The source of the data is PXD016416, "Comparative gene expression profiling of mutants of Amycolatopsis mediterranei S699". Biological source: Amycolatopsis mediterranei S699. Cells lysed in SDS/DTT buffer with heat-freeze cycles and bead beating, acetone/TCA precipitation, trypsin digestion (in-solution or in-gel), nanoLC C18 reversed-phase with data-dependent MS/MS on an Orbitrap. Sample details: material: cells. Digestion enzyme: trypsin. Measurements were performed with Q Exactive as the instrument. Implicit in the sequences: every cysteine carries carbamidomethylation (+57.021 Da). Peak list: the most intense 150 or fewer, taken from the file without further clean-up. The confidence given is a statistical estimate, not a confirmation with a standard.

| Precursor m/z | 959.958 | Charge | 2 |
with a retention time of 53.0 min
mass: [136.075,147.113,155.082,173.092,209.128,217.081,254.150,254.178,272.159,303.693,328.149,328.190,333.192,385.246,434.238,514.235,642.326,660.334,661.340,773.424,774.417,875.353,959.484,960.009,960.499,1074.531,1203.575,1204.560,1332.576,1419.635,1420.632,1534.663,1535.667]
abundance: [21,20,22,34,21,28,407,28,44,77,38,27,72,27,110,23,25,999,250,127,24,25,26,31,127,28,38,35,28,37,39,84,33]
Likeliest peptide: ATVLDSEEDWIPETWK
P(correct): 0.99
Chemical formula: C87H127N19O30
Explained intensity: 84%
Precursor neutral mass: 1917.901 Da
Order not shown by the fragments: A1-T2, S6-E7, D9-W10, P12-E13
Matched peaks: 147.11 (y1+), 155.08 (b2-H2O+), 173.09 (b2+), 217.08 (int. SE), 254.15 (b3-H2O+), 272.16 (b3+), 328.15 (int. PET), 328.19 (int. VLD), 333.19 (y2+), 385.25 (b4+), 434.24 (y3+), 642.33 (y5-H2O+), 660.33 (y5+), 661.34 (y5+ isotope), 773.42 (y6+), 1074.53 (y8+), 1203.58 (y9+), 1419.64 (y11+), 1420.63 (y11+ isotope), 1534.66 (y12+), 1535.67 (y12+ isotope)